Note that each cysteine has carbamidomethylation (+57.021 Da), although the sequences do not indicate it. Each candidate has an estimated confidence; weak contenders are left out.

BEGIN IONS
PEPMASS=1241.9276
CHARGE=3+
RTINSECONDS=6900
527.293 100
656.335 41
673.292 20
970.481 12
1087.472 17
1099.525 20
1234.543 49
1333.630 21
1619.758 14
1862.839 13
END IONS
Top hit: TREGNDLIAEMEEAGVFDKTALVFGQMDEPPGTR (confidence 0.90)
Modified residues: none | Elemental formula: C159H251N43O56S2 | Monoisotopic mass: 3722.7556 Da | Mass error: +1.4 ppm | Explained intensity: 95% | Cleavages seen: 9 of 33 | Order taken from the database: T1-D6, L7-A9, M11-F17, D18-L22, G25-D28, P30-R34
Ion assignments: y5 (527.293); y11 (1234.543); y6 (656.335); y12 (1333.630); b6 (673.292); b10 (1099.525); y10 (1087.472); b17 (1862.839); b9 (970.481)

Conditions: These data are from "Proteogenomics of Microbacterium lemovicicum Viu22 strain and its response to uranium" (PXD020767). This sample is of Microbacterium sp. LEw-1055 origin. The sample: strain: Viu22. Digestion of the proteins employed trypsin. Data were collected on Q Exactive HF.